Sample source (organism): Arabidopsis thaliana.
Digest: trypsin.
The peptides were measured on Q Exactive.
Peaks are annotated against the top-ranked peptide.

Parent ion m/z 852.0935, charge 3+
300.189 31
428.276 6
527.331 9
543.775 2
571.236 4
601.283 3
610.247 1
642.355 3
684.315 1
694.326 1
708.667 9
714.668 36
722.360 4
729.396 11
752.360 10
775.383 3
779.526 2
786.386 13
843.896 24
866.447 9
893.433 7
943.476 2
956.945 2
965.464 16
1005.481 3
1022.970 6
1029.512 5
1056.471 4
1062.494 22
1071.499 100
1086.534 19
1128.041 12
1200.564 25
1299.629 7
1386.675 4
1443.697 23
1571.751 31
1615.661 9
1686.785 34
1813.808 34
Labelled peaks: 527.331: y5, 642.355: y6, 729.396: y7, 866.447: y8, 1029.512: y9, 1086.534: y10, 543.775: y10++, 1200.564: y11, 1299.629: y12, 1386.675: y13, 1443.697: y14, 722.360: y14++, 1571.751: y16, 786.386: y16++, 1686.785: y17, 843.896: y17++, 893.433: y18++, 965.464: y20++, 1022.970: y21++, 1071.499: y22++, 1128.041: y23++, 752.360: y23+++, 300.189: b3, 956.945: b20++, 1062.494: y22-H2O++, 1005.481: b21-H2O++, 571.236: internal PDGSVN(deam)
Proposed peptide: TVVLPDGSVN(deam)GAGSVNGYHSDVVPGR
Match confidence: 0.99
Mods: deamidation on N10 | Formula: C109H172N32O39 | Monoisotopic mass: 2553.2459 Da | Precursor error: +5.0 ppm | Matched intensity: 79% | Bonds covered: 17 of 25 | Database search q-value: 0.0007 | Neutral mass: 2553.259 Da